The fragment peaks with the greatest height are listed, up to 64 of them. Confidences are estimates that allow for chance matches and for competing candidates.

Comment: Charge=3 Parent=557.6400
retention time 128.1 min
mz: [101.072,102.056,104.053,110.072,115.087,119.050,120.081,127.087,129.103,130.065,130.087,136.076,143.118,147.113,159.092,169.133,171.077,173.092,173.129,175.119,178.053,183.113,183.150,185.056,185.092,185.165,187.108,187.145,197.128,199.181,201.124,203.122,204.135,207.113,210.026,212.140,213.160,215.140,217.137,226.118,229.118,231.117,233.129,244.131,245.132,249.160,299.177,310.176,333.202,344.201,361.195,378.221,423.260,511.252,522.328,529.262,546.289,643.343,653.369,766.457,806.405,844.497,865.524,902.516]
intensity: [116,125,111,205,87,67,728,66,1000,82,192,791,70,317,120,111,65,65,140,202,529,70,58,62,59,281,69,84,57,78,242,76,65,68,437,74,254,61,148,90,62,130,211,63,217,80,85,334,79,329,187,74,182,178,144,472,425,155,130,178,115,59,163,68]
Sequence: KTTTNPYVLMVLYK - 0.90
Precursor error: -7.9 ppm
Share of listed intensity explained: 44%
Source protein: Lymphocyte cytosolic protein 2 (LCP2, Q13094)
Position in protein: 453-466
Species: Homo sapiens
Residues the ladder does not order: K1-N5
Interpreted peaks: 104.053 -> imm(M), 129.103 -> y1-H2O, 130.087 -> y1-NH3, 136.076 -> imm(Y), 147.113 -> y1, 212.140 -> b2-H2O, 310.176 -> y2, 344.201 -> VLM internal, 423.260 -> y3, 522.328 -> y4, 529.262 -> b5-NH3, 546.289 -> b5, 643.343 -> b6, 653.369 -> y5, 766.457 -> y6, 806.405 -> b7, 865.524 -> y7

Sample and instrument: organism=Homo sapiens. Conditions of this sample: material: peripheral blood mononuclear cells; treatment: inflammatory stimulation; extract: nuclear proteins; method: Q Exactive LC-MS/MS. Proteolysis was carried out with trypsin. The data were collected using HCD fragmentation.